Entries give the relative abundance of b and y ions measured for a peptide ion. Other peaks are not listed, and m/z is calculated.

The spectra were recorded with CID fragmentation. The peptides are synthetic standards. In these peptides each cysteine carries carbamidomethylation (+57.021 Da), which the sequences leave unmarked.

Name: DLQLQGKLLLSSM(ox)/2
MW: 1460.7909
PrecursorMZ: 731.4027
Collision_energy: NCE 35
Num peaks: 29
229.118 2 b2
253.085 14 y2
340.117 38 y3
357.177 10 b3
448.764 2 b8++
453.201 33 y4
470.261 10 b4
496.776 1 y9++
505.306 18 b9++
553.318 2 y10++
561.848 4 b10++
566.285 16 y5
598.320 12 b5
605.364 3 b11++
617.347 16 y11++
648.880 8 b12++
655.341 10 b6
673.889 12 y12++
679.370 12 y6
783.436 6 b7
807.464 4 y7
864.486 26 y8
896.520 15 b8
992.544 15 y9
1009.604 58 b9
1105.629 11 y10
1122.688 100 b10
1209.720 25 b11
1296.752 11 b12

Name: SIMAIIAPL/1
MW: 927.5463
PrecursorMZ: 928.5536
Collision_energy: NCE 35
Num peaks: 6
403.201 2 b4
516.285 9 b5
629.369 17 b6
700.406 100 b7
728.438 1 y7
797.459 3 b8

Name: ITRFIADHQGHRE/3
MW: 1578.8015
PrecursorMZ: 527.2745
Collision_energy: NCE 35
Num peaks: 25
249.625 3 y4++
304.162 14 y2
313.654 9 y5++
351.719 3 b6++
371.240 4 b3
382.183 100 y6++
439.697 4 y7++
441.220 11 y3
475.215 11 y8++
477.761 36 b8++
498.242 97 y4
518.309 53 b4
541.791 47 b9++
570.301 10 b10++
605.292 7 y10++
626.300 53 y5
631.393 10 b5
638.831 6 b11++
683.342 3 y11++
702.430 9 b6
716.881 3 b12++
733.866 7 y12++
763.359 3 y6
817.457 81 b7
954.516 14 b8

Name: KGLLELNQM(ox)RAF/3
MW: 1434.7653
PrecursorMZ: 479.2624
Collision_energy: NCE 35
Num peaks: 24
166.086 21 y1
197.116 1 y3++
237.123 4 y2
271.171 5 b5++
299.208 6 b3
327.713 6 b6++
334.663 35 y5++
384.734 22 b7++
391.684 32 y6++
393.224 36 y3
412.292 17 b4
448.764 37 b8++
512.748 9 y8++
522.281 24 b9++
540.260 44 y4
541.334 55 b5
569.290 4 y9++
600.332 13 b10++
635.850 100 b11++
654.419 33 b6
668.318 28 y5
768.461 19 b7
782.361 6 y6
896.520 3 b8

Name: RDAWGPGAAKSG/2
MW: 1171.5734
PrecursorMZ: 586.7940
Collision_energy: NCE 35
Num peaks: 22
272.135 7 b2
291.166 7 y3
343.172 3 b3
362.203 7 y4
370.677 4 b7++
406.196 8 b8++
433.241 4 y5
441.714 4 b9++
490.262 2 y6
505.762 8 b10++
508.743 2 y11++
529.252 23 b4
549.278 38 b11++
644.336 10 y8
683.326 3 b6
740.347 9 b7
811.385 39 b8
830.416 3 y9
882.422 100 b9
901.453 9 y10
1010.517 11 b10
1016.480 2 y11

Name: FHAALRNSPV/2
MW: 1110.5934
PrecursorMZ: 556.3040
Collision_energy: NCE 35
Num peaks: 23
215.139 30 y2
270.650 1 b5++
285.135 60 b2
286.661 12 y5++
302.171 2 y3
343.203 13 y6++
348.701 1 b6++
356.172 22 b3
405.722 1 b7++
414.240 1 y8++
416.214 2 y4
427.209 10 b4
449.238 9 b8++
482.770 31 y9++
497.764 40 b9++
540.293 21 b5
572.315 9 y5
685.399 16 y6
696.394 5 b6
756.436 30 y7
810.437 5 b7
827.473 100 y8
897.469 24 b8

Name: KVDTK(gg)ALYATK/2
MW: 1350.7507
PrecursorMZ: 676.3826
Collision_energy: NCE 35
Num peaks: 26
228.171 7 b2
248.160 24 y2
319.198 31 y3
343.198 26 b3
435.756 3 b7++
444.245 5 b4
454.764 3 y7++
482.261 59 y4
505.287 14 y8++
517.287 7 b8++
552.806 19 b9++
562.801 12 y9++
595.345 34 y5
603.330 28 b10++
612.335 34 y10++
666.382 38 y6
686.383 11 b5
757.420 20 b6
870.504 48 b7
908.520 24 y7
1009.568 65 y8
1033.568 49 b8
1104.605 59 b9
1124.595 100 y9
1205.652 43 b10
1223.663 60 y10

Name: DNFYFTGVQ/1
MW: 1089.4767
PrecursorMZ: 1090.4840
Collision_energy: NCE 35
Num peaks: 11
377.146 1 b3
404.214 3 y4
540.209 1 b4
551.282 7 y5
687.277 4 b5
714.346 5 y6
788.325 8 b6
845.346 6 b7
861.414 2 y7
944.415 100 b8
975.457 2 y8